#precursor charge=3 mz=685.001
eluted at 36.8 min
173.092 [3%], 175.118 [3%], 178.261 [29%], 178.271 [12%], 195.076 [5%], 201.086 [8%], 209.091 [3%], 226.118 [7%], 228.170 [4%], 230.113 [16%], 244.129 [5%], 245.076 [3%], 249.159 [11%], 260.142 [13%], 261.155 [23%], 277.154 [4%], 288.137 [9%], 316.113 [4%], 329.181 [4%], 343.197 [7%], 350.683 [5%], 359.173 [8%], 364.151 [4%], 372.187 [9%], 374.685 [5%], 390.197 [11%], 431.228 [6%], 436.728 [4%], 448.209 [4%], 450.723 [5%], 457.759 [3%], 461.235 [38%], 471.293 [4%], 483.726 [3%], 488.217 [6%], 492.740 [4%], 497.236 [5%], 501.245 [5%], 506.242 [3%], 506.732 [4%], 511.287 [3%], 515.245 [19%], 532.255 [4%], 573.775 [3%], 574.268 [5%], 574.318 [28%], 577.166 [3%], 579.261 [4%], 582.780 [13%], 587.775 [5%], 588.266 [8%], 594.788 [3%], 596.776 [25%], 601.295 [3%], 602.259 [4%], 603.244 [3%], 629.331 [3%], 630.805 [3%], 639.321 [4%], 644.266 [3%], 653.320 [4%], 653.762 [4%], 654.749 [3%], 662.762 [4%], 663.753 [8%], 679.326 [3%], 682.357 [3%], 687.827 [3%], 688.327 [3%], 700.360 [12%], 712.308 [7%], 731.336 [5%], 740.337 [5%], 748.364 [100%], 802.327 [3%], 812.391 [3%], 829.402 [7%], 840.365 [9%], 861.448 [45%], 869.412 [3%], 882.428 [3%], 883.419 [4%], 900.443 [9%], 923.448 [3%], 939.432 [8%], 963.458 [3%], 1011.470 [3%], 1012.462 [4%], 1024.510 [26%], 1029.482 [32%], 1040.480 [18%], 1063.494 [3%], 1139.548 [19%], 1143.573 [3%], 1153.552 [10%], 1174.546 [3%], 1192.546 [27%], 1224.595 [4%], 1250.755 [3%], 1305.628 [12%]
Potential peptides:
#1 KVDKNDEAEYIC[+71.0371]IAENK (90%)
Modifications: propionamide on C12 | Intensity explained: 68% | Cleavages seen: 13 of 16 | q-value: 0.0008 | Protein match: Neural cell adhesion molecule 1 (NCAM1, A0A2I3NI70) | Residues: 329-345
Identified fragments: 261.155 -> y(2) +NK, 390.197 -> y(3) +E, 461.235 -> y(4) +A, 574.318 -> y(5) +I, 748.364 -> y(6) +C[+71.0371], 374.685 -> y(6)^2, 861.448 -> y(7) +I, 431.228 -> y(7)^2, 1024.510 -> y(8) +Y, 1153.552 -> y(9) +E, 1224.595 -> y(10) +A, 228.170 -> b(2) +KV, 343.197 -> b(3) +D, 471.293 -> b(4) +K, 700.360 -> b(6) +ND, 350.683 -> b(6)^2, 829.402 -> b(7) +E, 900.443 -> b(8) +A, 450.723 -> b(8)^2, 1029.482 -> b(9) +E, 515.245 -> b(9)^2, 1192.546 -> b(10) +Y, 596.776 -> b(10)^2, 1305.628 -> b(11) +I, 653.320 -> b(11)^2, 740.337 -> b(12)^2 +C[+71.0371], 244.129 -> y(2)-17, 372.187 -> y(3)-18, 731.336 -> y(6)-17, 682.357 -> b(6)-18, 882.428 -> b(8)-18, 883.419 -> b(8)-17, 1011.470 -> b(9)-18, 1012.462 -> b(9)-17, 506.242 -> b(9)-18^2, 506.732 -> b(9)-17^2, 587.775 -> b(10)-18^2, 588.266 -> b(10)-17^2, 679.326 -> prec-17^3, 173.092 -> EA-28 internal, 201.086 -> EA internal, 245.076 -> DE internal, 249.159 -> YI-28 internal, 260.142 -> IC[+71.0371]-28 internal, 277.154 -> YI internal, 288.137 -> IC[+71.0371] internal, 316.113 -> DEA internal, 359.173 -> C[+71.0371]IA internal, 364.151 -> AEY internal, 488.217 -> C[+71.0371]IAE internal

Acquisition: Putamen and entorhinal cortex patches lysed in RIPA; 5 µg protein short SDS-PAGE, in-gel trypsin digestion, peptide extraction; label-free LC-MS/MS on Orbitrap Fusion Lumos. Experimental condition: organism: Papio (baboon). Digestion: trypsin. Recorded with HCD fragmentation (instrument: Orbitrap Fusion Lumos).